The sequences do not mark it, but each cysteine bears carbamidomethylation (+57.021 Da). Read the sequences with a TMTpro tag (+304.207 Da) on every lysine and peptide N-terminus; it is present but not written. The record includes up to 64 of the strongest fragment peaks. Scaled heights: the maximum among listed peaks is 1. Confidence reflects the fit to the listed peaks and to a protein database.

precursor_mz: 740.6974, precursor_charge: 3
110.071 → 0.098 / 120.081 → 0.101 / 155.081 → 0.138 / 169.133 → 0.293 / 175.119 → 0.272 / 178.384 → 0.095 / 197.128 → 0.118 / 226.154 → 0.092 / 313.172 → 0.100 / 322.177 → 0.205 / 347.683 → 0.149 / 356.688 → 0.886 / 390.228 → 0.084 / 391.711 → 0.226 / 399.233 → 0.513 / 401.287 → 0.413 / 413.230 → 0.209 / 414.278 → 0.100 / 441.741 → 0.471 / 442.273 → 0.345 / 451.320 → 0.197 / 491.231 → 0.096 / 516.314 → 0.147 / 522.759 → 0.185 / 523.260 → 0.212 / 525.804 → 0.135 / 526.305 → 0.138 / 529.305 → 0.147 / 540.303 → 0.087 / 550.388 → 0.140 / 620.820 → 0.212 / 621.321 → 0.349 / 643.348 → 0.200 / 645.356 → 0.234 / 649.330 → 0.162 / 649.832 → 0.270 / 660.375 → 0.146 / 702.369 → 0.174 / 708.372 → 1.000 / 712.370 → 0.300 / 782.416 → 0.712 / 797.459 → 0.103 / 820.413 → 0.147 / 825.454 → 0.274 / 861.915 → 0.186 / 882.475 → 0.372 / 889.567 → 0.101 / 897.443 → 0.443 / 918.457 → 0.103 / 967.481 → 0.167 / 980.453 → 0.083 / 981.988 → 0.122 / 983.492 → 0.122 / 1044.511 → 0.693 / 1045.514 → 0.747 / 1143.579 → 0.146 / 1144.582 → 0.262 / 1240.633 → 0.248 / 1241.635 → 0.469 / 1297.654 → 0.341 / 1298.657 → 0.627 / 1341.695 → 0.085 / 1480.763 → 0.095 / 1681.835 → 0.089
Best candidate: HSNS[Phospho]LGPVFDHEDLLR 98%
PTMs: phosphorylation on S4 | Formula: C88[13C]7H148N25[15N]2O32P | Theoretical neutral mass: 2219.0697 Da | Intensity explained: 61% | Protein: Leucine-rich repeat serine/threonine-protein kinase 2 (Lrrk2, Q5S006) | Organism: Mus musculus | Neutral mass: 2219.070 Da
Annotation: imm(H) at 110.07; imm(F) at 120.08; int(GP) at 155.08; int(PV-CO) at 169.13; y1+ at 175.12; int(PV) at 197.13; b3-H2O++ at 313.17; b3++ at 322.18; b4-H3PO4++ at 356.69; y6++ at 391.71; y3+ at 401.29; b5-H3PO4++ at 413.23; a1+ at 414.28; b6-H3PO4++ at 441.74; b1+ at 442.27; y4+ at 516.31; y8++ at 522.76; y8++ isotope at 523.26; b2+ at 529.31; y10++ at 620.82; b3+ at 643.35; y5+ at 645.36; y11++ at 649.33; b4-H3PO4+ at 712.37; y6+ at 782.42; b5-H3PO4+ at 825.45; b6-H3PO4+ at 882.48; y7+ at 897.44; b6+ at 980.45; y8+ at 1044.51; y8+ isotope at 1045.51; y9+ at 1143.58; y10+ at 1240.63; y11+ at 1297.65

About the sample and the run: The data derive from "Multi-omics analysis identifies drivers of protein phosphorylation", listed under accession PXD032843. Taxonomy: Mus musculus. Experimental condition: strain: Collaborative Cross strains (mixed in multiplex); material: kidney; treatment: fasted 6 hours; extract: Fe-NTA phosphopeptide enrichment; multiplexed samples: male and female mice of 58 Collaborative Cross strains plus pooled reference. The peptides come from proteins digested with trypsin. Tandem mass spectra were obtained by HCD.